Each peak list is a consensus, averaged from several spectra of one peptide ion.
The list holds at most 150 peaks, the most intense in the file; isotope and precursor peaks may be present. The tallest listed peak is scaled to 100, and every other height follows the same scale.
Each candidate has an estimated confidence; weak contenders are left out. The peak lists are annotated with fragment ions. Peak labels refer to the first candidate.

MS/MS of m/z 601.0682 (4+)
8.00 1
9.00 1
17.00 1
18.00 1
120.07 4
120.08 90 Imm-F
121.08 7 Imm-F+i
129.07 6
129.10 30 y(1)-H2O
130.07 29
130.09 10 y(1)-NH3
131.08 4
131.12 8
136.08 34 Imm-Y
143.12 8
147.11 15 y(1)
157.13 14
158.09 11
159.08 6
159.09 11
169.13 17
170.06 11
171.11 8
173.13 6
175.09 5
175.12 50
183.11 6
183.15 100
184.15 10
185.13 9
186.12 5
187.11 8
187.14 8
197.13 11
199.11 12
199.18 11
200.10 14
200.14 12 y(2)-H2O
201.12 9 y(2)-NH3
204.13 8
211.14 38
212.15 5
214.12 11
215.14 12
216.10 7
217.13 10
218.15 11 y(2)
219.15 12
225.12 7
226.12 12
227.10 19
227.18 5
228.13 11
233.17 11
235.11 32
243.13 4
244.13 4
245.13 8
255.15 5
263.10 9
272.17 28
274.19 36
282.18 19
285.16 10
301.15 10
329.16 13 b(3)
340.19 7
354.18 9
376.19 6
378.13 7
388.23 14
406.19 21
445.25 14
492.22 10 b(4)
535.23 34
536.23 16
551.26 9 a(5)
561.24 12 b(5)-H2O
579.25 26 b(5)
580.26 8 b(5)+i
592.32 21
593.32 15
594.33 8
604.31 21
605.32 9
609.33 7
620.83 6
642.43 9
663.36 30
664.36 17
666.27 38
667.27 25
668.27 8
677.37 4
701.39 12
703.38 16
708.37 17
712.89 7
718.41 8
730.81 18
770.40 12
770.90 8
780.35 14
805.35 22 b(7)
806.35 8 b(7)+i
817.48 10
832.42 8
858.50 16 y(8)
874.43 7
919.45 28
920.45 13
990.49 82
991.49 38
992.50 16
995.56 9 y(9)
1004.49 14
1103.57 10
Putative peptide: RGDYSPELFLDLHGLTQLQAK (90%)
Mods: none
Calculated mass: 2400.2438 Da
Bonds covered: 8 of 20

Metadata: The sample is from Escherichia coli. The data were collected using HCD fragmentation.